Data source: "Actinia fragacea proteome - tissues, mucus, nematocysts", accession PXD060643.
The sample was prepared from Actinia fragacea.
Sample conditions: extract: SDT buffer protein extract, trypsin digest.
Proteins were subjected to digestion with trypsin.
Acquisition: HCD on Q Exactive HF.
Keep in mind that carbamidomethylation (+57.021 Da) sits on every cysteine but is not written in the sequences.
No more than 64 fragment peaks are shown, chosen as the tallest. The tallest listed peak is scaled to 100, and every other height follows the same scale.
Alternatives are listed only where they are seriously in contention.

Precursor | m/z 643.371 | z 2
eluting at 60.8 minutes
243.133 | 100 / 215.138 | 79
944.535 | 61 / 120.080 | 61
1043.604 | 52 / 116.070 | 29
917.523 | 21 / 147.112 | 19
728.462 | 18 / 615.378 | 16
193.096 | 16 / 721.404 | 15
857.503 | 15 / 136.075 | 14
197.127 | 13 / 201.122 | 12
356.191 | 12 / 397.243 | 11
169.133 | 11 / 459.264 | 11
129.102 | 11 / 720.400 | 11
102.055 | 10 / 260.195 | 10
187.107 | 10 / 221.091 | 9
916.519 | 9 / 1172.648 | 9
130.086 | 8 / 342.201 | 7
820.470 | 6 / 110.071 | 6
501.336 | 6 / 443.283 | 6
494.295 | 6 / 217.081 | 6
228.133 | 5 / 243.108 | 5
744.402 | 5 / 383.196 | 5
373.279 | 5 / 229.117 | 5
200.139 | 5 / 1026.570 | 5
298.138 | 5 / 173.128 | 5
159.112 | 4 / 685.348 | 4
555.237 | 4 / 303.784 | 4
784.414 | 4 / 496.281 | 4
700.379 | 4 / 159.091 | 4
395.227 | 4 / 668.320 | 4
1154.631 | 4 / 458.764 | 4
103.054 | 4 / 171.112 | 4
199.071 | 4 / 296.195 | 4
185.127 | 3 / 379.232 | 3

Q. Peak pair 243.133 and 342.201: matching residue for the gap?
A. That is a gap of 99.068, so it matches valine (V) (residue mass 99.068).

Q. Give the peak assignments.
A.
y1+ +K 147.112
y2+ +L 260.195
y3+ +L 373.279
y4+ +Q 501.336
y5+ +N 615.378
y6+ +L 728.462
y7+ +E 857.503
y8+ +S 944.535
y9+ +V 1043.604
y10+ +E 1172.648
b2+ +LE 243.133
b3+ +V 342.201
y1-H2O+ 129.102
y1-NH3+ 130.086
y9-NH3+ 1026.570
y10-H2O+ 1154.631
a2+ 215.138
internal VS-CO 159.112
internal VS 187.107
internal SE-H2O 199.071
internal LN-CO 200.139
internal EV-CO 201.122
internal SE 217.081
internal LN 228.133
internal EV 229.117
internal NQ 243.108
internal LNQ 356.191
E immonium 102.055

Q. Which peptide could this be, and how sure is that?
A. LEVSELNQLLK 0.99

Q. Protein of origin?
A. 39S ribosomal protein L12, mitochondrial-like (LOC116304913, A0A6P8IX02, Actinia tenebrosa), residues 56 to 66.